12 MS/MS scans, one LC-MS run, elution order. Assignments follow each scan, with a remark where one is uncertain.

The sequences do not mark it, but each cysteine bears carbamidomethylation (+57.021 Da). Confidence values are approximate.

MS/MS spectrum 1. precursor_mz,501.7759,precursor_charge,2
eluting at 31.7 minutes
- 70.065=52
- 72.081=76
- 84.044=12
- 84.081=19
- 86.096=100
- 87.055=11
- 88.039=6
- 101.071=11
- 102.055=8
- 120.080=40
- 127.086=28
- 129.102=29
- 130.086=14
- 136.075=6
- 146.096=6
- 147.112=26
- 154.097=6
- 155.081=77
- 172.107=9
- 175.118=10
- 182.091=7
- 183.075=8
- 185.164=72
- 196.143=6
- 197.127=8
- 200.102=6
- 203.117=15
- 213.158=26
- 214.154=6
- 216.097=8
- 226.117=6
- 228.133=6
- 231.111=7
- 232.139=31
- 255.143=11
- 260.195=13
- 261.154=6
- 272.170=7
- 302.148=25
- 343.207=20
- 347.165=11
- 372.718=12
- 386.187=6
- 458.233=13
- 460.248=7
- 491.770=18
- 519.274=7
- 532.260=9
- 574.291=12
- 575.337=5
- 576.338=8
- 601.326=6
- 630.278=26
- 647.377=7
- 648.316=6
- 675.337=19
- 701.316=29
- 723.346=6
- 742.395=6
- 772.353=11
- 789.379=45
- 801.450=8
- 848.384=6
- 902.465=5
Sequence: QLLEAEATK
Certainty: 0.70
Precursor neutral mass: 1001.537 Da
Annotation:
84.04  imm E-H2O
84.08  imm K-NH3
86.10  imm L/I
101.07  a1
102.06  imm E
129.10  y1-H2O
130.09  y1-NH3
147.11  y1
214.15  a2
519.27  y5
648.32  y6

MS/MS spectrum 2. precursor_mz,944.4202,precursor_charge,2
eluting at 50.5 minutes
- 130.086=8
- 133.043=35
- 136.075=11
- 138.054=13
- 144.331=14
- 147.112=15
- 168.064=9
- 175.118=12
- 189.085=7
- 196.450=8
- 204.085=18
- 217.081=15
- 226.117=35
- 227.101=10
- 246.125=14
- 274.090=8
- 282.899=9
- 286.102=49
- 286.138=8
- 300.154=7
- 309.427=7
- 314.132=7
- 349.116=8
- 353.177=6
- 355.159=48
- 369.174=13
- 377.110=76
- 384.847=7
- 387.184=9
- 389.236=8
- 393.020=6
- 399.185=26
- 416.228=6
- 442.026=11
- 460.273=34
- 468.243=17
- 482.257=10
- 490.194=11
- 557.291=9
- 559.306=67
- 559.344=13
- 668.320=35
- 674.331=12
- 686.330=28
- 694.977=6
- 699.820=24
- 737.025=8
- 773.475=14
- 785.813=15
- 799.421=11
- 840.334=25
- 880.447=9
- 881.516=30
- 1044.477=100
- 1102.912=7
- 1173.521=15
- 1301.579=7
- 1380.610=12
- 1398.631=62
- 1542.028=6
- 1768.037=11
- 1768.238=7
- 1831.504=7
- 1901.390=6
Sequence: SECLPQEPASDDPESVK
Certainty: 0.99
Precursor mass error: +2.9 ppm; Organism: Sparus aurata; Precursor neutral mass: 1886.826 Da
Annotation:
130.09  y1-NH3
133.04  imm C(cam)
147.11  y1
189.09  a2
217.08  b2
314.13  int PES
349.12  a3
355.16  int PQE
377.11  b3
468.24  int LPQE
490.19  b4
559.31  y5
674.33  y6
699.82  y13++
1044.48  y10
1173.52  y11
1301.58  y12
1380.61  y13-H2O
1398.63  y13

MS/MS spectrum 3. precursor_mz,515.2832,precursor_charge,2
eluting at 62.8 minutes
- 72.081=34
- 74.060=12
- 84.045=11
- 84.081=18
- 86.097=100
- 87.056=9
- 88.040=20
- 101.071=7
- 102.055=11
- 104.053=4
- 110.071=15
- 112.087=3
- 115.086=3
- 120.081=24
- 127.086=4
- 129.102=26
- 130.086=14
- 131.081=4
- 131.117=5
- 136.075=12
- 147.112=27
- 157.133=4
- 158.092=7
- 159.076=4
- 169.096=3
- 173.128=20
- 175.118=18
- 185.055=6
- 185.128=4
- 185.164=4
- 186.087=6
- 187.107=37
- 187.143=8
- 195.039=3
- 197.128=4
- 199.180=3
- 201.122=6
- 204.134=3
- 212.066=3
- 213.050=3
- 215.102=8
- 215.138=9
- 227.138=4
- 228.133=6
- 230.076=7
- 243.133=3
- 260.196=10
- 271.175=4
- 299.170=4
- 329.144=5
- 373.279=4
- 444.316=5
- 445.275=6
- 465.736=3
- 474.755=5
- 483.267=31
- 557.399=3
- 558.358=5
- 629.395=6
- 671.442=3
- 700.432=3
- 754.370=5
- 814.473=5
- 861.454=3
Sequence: DNENLALIK
Certainty: 0.99
Precursor mass error: +1.6 ppm; Organism: Sparus aurata; Precursor neutral mass: 1028.552 Da
Annotation:
84.05  imm E-H2O
84.08  imm K-NH3
86.10  imm L/I
87.06  imm N
88.04  a1
102.06  imm E
129.10  y1-H2O
130.09  y1-NH3
147.11  y1
212.07  b2-H2O
213.05  b2-NH3
230.08  b2
260.20  y2
299.17  int NLA
373.28  y3
444.32  y4
557.40  y5
671.44  y6

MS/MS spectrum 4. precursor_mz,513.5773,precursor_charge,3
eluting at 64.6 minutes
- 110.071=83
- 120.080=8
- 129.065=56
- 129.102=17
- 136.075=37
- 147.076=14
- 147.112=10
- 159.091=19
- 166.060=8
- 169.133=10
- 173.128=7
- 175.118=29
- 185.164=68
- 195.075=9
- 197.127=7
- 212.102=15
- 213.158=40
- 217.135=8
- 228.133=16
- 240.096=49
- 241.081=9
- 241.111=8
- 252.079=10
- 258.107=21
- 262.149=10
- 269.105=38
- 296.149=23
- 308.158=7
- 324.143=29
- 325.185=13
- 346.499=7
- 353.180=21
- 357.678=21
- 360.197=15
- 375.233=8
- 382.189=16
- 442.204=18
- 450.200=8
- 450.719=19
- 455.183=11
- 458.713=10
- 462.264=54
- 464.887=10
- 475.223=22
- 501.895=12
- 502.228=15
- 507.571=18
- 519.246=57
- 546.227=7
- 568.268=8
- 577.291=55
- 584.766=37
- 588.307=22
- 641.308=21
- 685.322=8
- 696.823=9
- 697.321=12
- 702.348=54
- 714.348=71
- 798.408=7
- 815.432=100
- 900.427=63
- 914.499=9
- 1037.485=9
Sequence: EQIMHWHDSLSR
Certainty: 0.99
Precursor mass error: +0.3 ppm; Precursor neutral mass: 1537.710 Da
Annotation:
110.07  imm H
159.09  imm W
175.12  y1
240.10  b2-H2O
241.08  b2-NH3
241.11  int MH-CO
258.11  b2
262.15  y2
269.11  int MH
296.15  int HW-CO
324.14  int HW
353.18  b3-H2O
357.68  y6++
375.23  y3
382.19  int IMH
442.20  y7-NH3++
450.72  y7++
455.18  int MHW
462.26  y4
502.23  b4
507.57  precursor-H2O+++
519.25  y8++
568.27  int IMHW
577.29  y5
584.77  y9++
641.31  y10++
696.82  y11-NH3++
697.32  y6-NH3
714.35  y6
900.43  y7
1037.49  y8

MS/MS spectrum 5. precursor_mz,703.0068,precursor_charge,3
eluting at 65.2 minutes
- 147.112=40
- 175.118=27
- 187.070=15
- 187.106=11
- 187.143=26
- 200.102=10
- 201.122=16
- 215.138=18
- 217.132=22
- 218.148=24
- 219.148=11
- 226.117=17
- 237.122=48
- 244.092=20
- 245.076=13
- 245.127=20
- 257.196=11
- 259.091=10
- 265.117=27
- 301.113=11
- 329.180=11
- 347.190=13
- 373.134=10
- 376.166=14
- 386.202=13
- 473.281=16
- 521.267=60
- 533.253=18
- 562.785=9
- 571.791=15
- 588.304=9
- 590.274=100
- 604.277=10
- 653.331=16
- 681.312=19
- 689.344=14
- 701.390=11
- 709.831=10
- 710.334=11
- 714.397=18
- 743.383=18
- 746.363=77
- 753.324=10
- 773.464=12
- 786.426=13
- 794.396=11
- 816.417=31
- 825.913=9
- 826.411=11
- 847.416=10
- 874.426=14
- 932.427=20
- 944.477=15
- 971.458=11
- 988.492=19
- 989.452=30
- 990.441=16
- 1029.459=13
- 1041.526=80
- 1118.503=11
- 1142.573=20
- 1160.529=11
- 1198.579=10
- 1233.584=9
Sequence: KKPFMLDEEGGEGVGGEEAK
Certainty: 0.99
Precursor mass error: +2.2 ppm; Organism: Sparus aurata; Precursor neutral mass: 2105.999 Da
Annotation:
147.11  y1
201.12  y2-NH3
218.15  y2
244.09  int EGG
257.20  b2
301.11  int GGEG
329.18  y3-H2O
347.19  y3
373.13  int EEGG
376.17  int PFM
533.25  y5
590.27  y6
604.28  int PFMLD
689.34  y7
709.83  b13++
710.33  b13++ isotope
746.36  y8
932.43  y10
989.45  y11

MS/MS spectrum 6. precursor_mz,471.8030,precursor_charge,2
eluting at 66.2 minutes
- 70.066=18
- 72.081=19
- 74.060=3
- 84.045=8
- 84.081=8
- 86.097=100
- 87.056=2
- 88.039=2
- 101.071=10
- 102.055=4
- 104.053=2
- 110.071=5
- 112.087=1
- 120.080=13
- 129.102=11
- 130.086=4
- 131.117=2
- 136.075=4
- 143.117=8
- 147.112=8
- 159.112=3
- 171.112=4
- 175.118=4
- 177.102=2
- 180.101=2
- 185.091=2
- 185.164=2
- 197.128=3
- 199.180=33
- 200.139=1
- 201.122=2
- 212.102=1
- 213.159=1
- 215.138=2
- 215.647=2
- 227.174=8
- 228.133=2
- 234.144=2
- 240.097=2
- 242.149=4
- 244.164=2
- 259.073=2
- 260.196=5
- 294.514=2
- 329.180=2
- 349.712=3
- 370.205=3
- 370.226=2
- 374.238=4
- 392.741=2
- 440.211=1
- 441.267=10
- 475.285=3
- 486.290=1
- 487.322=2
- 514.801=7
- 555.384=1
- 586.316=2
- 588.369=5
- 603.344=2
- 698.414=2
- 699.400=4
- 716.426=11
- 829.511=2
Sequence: LLQTLNLK
Certainty: 0.99
Precursor mass error: +0.5 ppm; Organism: Sparus aurata; Precursor neutral mass: 941.591 Da
Annotation:
74.06  imm T
84.05  imm Q-NH3
84.08  imm K-NH3
86.10  imm L/I
87.06  imm N
101.07  imm Q
129.10  y1-H2O
130.09  y1-NH3
147.11  y1
197.13  int TL-H2O
199.18  a2
200.14  int LN-CO
215.14  int TL
227.17  b2
228.13  int LN
242.15  int LQ
244.16  y4++
260.20  y2
329.18  int TLN
349.71  y6-H2O++
374.24  y3
487.32  y4
588.37  y5
698.41  y6-H2O
699.40  y6-NH3
716.43  y6
829.51  y7

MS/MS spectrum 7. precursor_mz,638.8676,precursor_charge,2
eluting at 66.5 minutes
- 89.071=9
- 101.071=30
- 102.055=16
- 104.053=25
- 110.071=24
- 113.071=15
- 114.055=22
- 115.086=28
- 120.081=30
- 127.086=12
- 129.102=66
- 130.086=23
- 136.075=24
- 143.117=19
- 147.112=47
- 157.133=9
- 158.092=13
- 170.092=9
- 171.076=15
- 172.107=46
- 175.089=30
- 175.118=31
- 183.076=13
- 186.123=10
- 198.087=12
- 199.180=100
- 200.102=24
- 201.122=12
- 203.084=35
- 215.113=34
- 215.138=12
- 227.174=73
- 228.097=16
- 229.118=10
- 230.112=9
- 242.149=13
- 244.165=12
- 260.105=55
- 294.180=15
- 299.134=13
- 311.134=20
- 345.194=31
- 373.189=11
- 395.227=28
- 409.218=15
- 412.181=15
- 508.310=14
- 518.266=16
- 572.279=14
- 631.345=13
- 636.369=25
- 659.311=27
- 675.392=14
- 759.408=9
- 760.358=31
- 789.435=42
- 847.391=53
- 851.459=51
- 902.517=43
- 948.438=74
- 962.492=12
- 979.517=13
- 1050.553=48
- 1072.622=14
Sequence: ILAQSQGAITFK
Certainty: 0.99
Precursor mass error: +1.5 ppm; Organism: Sparus aurata; Precursor neutral mass: 1275.721 Da
Annotation:
101.07  imm Q
120.08  imm F
129.10  y1-H2O
130.09  y1-NH3
147.11  y1
199.18  a2
227.17  b2
242.15  int GAI
294.18  y2
395.23  y3
508.31  y4
636.37  y6
851.46  y8
962.49  y9-NH3
979.52  y9
1050.55  y10

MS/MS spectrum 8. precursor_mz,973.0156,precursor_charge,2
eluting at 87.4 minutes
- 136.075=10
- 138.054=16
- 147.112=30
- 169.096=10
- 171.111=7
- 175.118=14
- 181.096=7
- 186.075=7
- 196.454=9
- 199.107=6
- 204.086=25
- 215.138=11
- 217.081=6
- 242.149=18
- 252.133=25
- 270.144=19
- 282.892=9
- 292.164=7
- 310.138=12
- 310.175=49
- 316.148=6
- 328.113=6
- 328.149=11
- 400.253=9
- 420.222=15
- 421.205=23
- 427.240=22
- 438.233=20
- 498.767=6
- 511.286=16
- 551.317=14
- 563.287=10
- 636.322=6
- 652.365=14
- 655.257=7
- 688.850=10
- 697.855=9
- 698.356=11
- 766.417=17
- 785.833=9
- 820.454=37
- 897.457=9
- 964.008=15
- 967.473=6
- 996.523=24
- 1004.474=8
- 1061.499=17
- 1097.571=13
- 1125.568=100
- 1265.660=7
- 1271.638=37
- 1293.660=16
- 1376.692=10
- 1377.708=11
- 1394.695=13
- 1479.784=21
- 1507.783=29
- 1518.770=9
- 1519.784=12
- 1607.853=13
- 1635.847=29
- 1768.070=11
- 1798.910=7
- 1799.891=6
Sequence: VNGRPLEMVEPATLQYK
Certainty: 0.99
Precursor mass error: +1.4 ppm; Organism: Sparus aurata; Precursor neutral mass: 1944.017 Da
Annotation:
136.08  imm Y
147.11  y1
169.10  int PA
215.14  int TL
242.15  int LQ
252.13  int PAT-H2O
270.14  int PAT
292.16  y2-H2O
310.18  y2
420.22  y3-H2O
421.21  y3-NH3
427.24  b4
438.23  y3
498.77  b9++
511.29  int PATLQ
551.32  y4
563.29  b10++
652.37  y5
688.85  b13-H2O++
697.86  b13++
698.36  b13++ isotope
766.42  b7
820.45  y7
897.46  b8
964.01  precursor-H2O++
996.52  b9
1097.57  a10
1125.57  b10
1265.66  a12
1293.66  b12
1376.69  b13-H2O
1394.70  b13
1479.78  a14
1507.78  b14
1518.77  y13
1519.78  y13 isotope
1607.85  a15
1635.85  b15
1798.91  b16

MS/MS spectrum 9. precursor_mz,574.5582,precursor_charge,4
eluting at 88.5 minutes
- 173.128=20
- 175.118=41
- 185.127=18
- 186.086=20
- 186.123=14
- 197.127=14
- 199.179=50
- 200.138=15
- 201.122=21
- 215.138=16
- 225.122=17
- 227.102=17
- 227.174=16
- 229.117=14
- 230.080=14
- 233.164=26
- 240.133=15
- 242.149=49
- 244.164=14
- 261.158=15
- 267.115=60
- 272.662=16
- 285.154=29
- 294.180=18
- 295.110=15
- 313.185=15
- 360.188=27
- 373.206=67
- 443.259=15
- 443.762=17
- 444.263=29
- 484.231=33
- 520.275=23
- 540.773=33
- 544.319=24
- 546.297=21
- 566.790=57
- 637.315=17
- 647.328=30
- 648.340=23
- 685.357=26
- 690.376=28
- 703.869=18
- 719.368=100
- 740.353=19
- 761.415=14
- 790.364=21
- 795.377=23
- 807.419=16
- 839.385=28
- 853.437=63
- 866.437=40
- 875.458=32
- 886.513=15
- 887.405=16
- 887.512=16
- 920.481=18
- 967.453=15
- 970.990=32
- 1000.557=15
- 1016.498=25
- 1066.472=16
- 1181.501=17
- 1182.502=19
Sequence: GAIITNIRTEHDVNIQFPEK
Certainty: 0.90
Precursor mass error: +0.8 ppm; Organism: Sparus aurata; Precursor neutral mass: 2294.204 Da
Annotation:
242.15  b3
373.21  y3
520.28  y4
685.36  y17+++
761.42  y6
875.46  y7
970.99  y16++
Further peaks fit a co-eluting peptide: LQALLDFEEDGGEKR/3 at m/z 573.96, with y1 175.12, b3 313.19, y5 546.30, y7 790.36, y9 1066.47, y10 1181.50

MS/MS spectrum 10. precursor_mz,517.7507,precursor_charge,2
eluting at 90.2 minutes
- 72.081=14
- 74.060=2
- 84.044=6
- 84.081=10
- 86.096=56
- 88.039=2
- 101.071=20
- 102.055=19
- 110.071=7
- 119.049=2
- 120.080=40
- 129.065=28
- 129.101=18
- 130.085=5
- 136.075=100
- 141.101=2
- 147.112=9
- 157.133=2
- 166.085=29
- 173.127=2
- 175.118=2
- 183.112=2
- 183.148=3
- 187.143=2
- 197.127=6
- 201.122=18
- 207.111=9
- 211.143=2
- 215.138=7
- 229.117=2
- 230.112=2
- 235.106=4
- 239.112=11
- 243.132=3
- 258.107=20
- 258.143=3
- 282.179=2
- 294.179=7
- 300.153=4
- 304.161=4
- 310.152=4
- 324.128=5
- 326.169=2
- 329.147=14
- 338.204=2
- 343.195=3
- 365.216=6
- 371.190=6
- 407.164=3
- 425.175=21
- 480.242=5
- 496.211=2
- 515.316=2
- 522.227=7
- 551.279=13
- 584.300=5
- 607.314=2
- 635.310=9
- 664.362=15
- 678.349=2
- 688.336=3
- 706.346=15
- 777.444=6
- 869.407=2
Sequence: THADPIAYF
Certainty: 0.99
Precursor mass error: -0.0 ppm; Organism: Sparus aurata; Precursor neutral mass: 1033.487 Da
Annotation:
74.06  a1
86.10  imm L/I
88.04  imm D
110.07  imm H
120.08  imm F
136.08  imm Y
166.09  y1
183.15  int PI-CO
207.11  int AY-CO
211.14  int PI
235.11  int AY
239.11  b2
282.18  int PIA
310.15  b3
324.13  int HAD
326.17  int DPI
329.15  y2
407.16  b4-H2O
425.18  b4
522.23  b5
607.31  a6
635.31  b6
678.35  a7
688.34  b7-H2O
706.35  b7
869.41  b8
Further peaks fit a co-eluting peptide: GAEILADAFK/2 at m/z 517.78, with b2 129.07, y1 147.11, b3 258.11, y2 294.18, y3 365.22, b4 371.19, y4 480.24, y5 551.28, y6 664.36, y7 777.44

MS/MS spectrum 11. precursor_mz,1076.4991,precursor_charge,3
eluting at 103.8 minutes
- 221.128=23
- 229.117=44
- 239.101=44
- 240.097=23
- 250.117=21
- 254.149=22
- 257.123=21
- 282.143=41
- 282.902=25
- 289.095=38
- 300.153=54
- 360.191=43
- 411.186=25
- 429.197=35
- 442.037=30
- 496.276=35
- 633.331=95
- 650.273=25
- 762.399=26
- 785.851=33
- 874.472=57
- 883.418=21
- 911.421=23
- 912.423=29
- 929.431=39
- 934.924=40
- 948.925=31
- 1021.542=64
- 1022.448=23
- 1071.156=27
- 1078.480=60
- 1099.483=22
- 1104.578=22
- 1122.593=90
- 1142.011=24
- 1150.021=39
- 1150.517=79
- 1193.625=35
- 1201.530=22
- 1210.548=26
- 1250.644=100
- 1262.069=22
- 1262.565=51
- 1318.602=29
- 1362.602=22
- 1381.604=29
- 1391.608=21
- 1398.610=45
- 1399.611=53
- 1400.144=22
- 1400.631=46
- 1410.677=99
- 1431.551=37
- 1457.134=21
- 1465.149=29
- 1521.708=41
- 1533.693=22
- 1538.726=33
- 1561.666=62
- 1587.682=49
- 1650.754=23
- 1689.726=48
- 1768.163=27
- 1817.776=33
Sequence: EAVEYLSHPEENYQQCGATFIQHTTFK
Certainty: 0.99
Precursor mass error: +2.8 ppm; Organism: Sparus aurata; Precursor neutral mass: 3226.475 Da
Annotation:
229.12  int VE
257.12  int QQ
282.14  b3-H2O
289.10  int QC
300.15  b3
411.19  b4-H2O
429.20  b4
496.28  y4
633.33  y5
874.47  y7
911.42  b8-H2O
929.43  b8
1021.54  y8
1104.58  y9-H2O
1122.59  y9
1150.02  y19++
1150.52  y19++ isotope
1193.63  y10
1250.64  y11
1262.07  y21++
1262.57  y21++ isotope
1318.60  y22++
1381.60  b12-NH3
1391.61  y23-NH3++
1398.61  b12
1399.61  b12 isotope
1400.14  y23++
1410.68  y12
1521.71  y13-NH3
1538.73  y13
1561.67  b13
1689.73  b14
1817.78  b15

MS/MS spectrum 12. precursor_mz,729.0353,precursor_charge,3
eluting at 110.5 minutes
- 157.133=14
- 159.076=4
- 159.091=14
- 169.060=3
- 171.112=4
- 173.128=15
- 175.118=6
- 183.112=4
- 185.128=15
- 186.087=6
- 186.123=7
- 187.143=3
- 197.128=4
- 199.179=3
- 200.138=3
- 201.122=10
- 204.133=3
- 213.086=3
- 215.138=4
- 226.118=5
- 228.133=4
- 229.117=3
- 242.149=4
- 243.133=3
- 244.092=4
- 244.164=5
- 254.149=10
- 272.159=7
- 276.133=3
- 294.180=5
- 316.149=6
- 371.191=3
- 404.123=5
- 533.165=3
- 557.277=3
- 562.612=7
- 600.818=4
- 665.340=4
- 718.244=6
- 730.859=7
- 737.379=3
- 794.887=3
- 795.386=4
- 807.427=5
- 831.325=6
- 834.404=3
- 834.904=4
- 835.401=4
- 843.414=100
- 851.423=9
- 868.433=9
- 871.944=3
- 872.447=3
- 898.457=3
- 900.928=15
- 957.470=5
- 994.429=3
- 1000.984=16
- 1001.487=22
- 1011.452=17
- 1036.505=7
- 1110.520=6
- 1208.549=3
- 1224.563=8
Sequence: LASLDPQMEQEIEEIRQR
Certainty: 0.99
Precursor mass error: -0.2 ppm; Precursor neutral mass: 2184.084 Da
Annotation:
157.13  a2
159.08  int AS
173.13  int SL-CO
175.12  y1
183.11  int SL-H2O
185.13  b2
201.12  int SL
213.09  int DP
215.14  int EI-CO
226.12  int PQ
229.12  int LD
243.13  int EI
244.16  a3
254.15  b3-H2O
272.16  b3
316.15  int SLD
371.19  int QEI
600.82  y9++
665.34  y10++
730.86  y11++
794.89  y12++
795.39  y12++ isotope
834.40  y13-H2O++
834.90  y13-NH3++
835.40  y13-NH3++ isotope
843.41  y13++
900.93  y14++
957.47  y15++
1000.98  y16++
1001.49  y16++ isotope
1036.51  y17++
1224.56  b11-H2O

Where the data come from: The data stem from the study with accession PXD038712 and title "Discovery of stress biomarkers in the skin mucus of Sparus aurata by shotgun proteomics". The sample derives from Sparus aurata. Sample conditions: material: skin mucus; treatment: hypoxia. Enzyme: trypsin. MS used: Q Exactive.